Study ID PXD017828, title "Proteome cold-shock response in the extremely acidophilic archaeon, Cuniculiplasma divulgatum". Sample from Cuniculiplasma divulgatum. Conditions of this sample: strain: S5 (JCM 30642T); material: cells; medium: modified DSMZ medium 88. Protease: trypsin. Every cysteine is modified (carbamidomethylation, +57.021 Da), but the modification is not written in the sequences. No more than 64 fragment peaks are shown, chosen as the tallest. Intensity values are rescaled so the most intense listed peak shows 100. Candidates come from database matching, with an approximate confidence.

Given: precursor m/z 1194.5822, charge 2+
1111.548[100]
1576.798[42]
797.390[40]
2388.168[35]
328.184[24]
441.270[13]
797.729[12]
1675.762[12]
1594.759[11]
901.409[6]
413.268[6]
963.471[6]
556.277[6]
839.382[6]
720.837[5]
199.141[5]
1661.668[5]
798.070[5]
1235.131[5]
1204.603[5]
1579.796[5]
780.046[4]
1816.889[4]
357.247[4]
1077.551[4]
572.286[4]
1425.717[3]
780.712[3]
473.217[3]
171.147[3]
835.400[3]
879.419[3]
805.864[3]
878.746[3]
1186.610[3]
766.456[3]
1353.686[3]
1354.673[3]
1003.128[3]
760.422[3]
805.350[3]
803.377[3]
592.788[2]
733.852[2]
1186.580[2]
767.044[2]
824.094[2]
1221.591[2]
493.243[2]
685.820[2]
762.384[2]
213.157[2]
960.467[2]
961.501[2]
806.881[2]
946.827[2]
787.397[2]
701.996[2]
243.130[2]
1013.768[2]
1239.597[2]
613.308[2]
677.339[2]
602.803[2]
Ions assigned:
493.243 → y4
835.400 → y7
1204.603 → y10
602.803 → y10++
1816.889 → y16
473.217 → b4
572.286 → b5
1425.717 → b13
1186.580 → y10-H2O
2388.168 → prec
Shortlist:
#1 NMNLVGNDLNVQIQDNINTMK (fairly confident, 90%)
Molecular formula: C98H166N30O35S2 | Share of listed intensity explained: 14% | Source protein: Small ribosomal subunit protein uS13 (rps13, A0A1N5VTS0) | Location: 96-116 | Order taken from the database: N1-L4, G6-V11, Q12-I13, D15-I17, N18-K21